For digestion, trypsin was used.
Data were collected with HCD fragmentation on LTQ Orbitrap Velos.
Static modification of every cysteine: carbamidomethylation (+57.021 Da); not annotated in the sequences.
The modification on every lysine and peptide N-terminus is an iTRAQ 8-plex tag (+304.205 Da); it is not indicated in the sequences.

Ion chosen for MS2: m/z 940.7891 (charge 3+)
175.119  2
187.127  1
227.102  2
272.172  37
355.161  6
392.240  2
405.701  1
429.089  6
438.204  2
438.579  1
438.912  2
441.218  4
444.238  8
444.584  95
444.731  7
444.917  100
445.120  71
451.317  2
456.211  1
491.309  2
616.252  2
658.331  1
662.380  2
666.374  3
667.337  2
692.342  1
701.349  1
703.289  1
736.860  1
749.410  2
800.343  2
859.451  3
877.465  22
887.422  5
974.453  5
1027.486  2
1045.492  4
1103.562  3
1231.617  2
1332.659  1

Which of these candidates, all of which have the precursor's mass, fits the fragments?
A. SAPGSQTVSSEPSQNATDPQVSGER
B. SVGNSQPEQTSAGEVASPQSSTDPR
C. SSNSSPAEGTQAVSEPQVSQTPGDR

B
b and y ions matched: 3 for A, 13 for B and 4 for C.

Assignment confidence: 0.99
Peaks accounted for: 175.119 (y1), 272.172 (y2), 887.422 (y8), 974.453 (y9), 1045.492 (y10), 392.240 (b1), 491.309 (b2), 662.380 (b4), 749.410 (b5), 877.465 (b6), 1103.562 (b8), 1231.617 (b9), 1332.659 (b10), 1027.486 (y10-H2O), 859.451 (b6-H2O), 355.161 (int(QPE)), 456.211 (int(PEQT)), 616.252 (int(PQSSTD))